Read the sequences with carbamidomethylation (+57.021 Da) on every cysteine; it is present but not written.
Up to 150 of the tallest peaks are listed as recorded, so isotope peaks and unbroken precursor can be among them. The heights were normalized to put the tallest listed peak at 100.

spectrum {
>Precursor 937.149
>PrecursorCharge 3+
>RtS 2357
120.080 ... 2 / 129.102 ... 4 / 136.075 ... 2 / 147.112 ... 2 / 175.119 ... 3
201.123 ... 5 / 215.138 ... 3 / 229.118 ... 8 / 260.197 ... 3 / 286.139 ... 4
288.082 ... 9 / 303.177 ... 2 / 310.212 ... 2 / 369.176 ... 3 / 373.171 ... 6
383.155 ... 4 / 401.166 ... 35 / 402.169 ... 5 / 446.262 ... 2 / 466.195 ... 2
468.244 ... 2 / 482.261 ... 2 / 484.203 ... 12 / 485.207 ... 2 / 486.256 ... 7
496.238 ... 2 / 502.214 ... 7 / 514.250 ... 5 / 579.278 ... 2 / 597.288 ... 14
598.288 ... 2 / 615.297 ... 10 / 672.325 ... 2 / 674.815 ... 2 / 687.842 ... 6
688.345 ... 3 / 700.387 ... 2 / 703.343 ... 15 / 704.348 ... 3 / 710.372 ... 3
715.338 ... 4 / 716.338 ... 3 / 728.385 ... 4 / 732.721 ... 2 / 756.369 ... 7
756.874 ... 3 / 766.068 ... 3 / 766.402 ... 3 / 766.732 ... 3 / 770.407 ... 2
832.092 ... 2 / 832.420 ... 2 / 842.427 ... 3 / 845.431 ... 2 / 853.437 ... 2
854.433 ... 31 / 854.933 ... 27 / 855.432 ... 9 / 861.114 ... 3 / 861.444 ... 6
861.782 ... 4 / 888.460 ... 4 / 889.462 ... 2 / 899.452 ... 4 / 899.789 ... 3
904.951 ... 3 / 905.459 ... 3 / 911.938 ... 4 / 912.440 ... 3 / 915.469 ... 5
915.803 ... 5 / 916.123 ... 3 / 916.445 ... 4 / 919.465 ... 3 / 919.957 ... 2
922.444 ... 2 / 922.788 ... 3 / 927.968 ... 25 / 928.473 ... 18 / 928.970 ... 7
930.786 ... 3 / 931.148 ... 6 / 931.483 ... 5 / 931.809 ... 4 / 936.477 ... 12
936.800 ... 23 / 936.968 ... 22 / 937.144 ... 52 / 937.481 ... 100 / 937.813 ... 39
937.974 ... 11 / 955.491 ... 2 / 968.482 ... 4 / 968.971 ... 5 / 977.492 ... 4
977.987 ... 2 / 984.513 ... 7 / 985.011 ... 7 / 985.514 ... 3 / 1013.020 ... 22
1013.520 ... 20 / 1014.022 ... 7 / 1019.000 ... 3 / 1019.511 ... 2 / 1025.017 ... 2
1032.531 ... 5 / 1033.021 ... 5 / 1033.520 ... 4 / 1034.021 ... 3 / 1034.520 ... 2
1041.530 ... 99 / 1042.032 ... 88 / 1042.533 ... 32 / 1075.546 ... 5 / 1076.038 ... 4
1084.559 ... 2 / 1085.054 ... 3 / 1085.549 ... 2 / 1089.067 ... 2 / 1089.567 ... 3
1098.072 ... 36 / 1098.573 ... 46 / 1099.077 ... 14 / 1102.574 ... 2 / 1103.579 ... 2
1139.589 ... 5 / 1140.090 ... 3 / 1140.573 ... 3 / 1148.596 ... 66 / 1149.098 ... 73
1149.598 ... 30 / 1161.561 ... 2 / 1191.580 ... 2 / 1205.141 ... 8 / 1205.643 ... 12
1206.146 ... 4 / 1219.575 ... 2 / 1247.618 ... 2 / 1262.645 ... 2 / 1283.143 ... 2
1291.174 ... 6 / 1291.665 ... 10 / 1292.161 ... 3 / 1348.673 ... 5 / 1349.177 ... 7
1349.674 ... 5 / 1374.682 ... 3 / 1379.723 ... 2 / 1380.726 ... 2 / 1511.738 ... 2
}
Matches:
1) IDGDITLGGLFPVHGRGSEGKPCGELK (confidence 99%)
PTMs: only the fixed ones
Precursor neutral mass: 2808.425 Da
Stretches of unproven order: P12-V13, G15-R16, G17-E19, G20-K21, P22-C23, G24-E25
Peaks accounted for: 120.080 -> imm F, 129.102 -> y1-H2O, 147.112 -> y1, 201.123 -> a2, 215.138 -> int. IT, 229.118 -> b2, 260.197 -> y2, 286.139 -> b3, 288.082 -> int. DGD, 373.171 -> a4, 383.155 -> b4-H2O, 401.166 -> b4, 402.169 -> b4 isotope, 446.262 -> y4, 486.256 -> a5, 496.238 -> b5-H2O, 514.250 -> b5, 597.288 -> b6-H2O, 598.288 -> b6-H2O isotope, 615.297 -> b6, 687.842 -> y13++, 688.345 -> y13++ isotope, 700.387 -> a7, 703.343 -> y6, 704.348 -> y6 isotope, 710.372 -> b7-H2O, 728.385 -> b7, 756.369 -> y14++, 756.874 -> y14++ isotope, 842.427 -> b9, 845.431 -> y16-H2O++, 854.433 -> y16++, 854.933 -> y16++ isotope, 855.432 -> y16++ 2nd isotope, 861.114 -> y25+++, 861.444 -> y25+++ isotope, 861.782 -> y25+++ 2nd isotope, 888.460 -> y8, 889.462 -> y8 isotope, 899.452 -> y26+++, 899.789 -> y26+++ isotope, 927.968 -> y17++, 928.473 -> y17++ isotope, 928.970 -> y17++ 2nd isotope, 931.148 -> precursor-H2O+++, 931.483 -> precursor-H2O+++ isotope, 937.144 -> precursor+++, 937.481 -> precursor+++ isotope, 937.813 -> precursor+++ 2nd isotope, 984.513 -> y18++, 985.011 -> y18++ isotope, 985.514 -> y18++ 2nd isotope, 1013.020 -> y19++, 1013.520 -> y19++ isotope, 1014.022 -> y19++ 2nd isotope, 1032.531 -> y20-H2O++, 1041.530 -> y20++, 1042.032 -> y20++ isotope, 1042.533 -> y20++ 2nd isotope, 1084.559 -> b11-H2O, 1089.067 -> y21-H2O++, 1089.567 -> y21-H2O++ isotope, 1098.072 -> y21++, 1098.573 -> y21++ isotope, 1099.077 -> y21++ 2nd isotope, 1102.574 -> b11, 1103.579 -> b11 isotope, 1139.589 -> y22-H2O++, 1140.090 -> y22-H2O++ isotope, 1148.596 -> y22++, 1149.098 -> y22++ isotope, 1149.598 -> y22++ 2nd isotope, 1161.561 -> y11, 1205.141 -> y23++, 1205.643 -> y23++ isotope, 1206.146 -> y23++ 2nd isotope, 1262.645 -> y24++, 1291.174 -> y25++, 1291.665 -> y25++ isotope, 1292.161 -> y25++ 2nd isotope, 1348.673 -> y26++, 1349.177 -> y26++ isotope, 1349.674 -> y26++ 2nd isotope, 1374.682 -> y13, 1511.738 -> y14

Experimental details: Conditions of this sample: run type: standard. Acquired with HCD fragmentation. Source: synthetic peptides.